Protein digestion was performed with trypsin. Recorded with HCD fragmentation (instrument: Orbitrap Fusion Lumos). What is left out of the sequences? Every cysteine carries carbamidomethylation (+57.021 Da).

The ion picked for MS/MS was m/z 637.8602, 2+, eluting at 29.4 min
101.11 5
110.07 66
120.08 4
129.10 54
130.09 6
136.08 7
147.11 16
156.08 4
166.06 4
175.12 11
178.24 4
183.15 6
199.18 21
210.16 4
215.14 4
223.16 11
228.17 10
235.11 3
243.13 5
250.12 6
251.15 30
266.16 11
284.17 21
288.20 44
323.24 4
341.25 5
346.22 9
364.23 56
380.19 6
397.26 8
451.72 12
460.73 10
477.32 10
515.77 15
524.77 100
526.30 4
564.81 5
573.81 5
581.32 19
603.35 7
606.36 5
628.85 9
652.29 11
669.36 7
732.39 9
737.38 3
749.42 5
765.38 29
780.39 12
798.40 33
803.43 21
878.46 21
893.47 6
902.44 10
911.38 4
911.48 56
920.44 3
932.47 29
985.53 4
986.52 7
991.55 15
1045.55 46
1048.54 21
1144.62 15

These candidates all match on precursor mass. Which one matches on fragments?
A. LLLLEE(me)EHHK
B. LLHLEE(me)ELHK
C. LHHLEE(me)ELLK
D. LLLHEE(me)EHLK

(B)
Count the b and y ions that match: 7 for A, 17 for B, 6 for C and 13 for D.

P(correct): 90%
Peaks accounted for: {"101.11": "immonium K", "110.07": "immonium H", "129.10": "y1-H2O", "130.09": "y1-NH3", "147.11": "y1", "199.18": "a2", "215.14": "internal-LE-CO", "223.16": "internal-LH-CO", "243.13": "internal-LE", "251.15": "internal-LH", "266.16": "y2-H2O", "284.17": "y2", "346.22": "b3-H2O", "364.23": "b3", "380.19": "internal-HLE", "397.26": "y3", "477.32": "b4", "515.77": "y8-H2O 2+", "524.77": "y8 2+", "526.30": "y4", "564.81": "b9 2+", "581.32": "y9 2+", "606.36": "b5", "628.85": "precursor-H2O 2+", "669.36": "y5", "749.42": "b6", "780.39": "y6-H2O", "798.40": "y6", "878.46": "b7", "893.47": "y7-H2O", "911.48": "y7", "991.55": "b8", "1048.54": "y8"}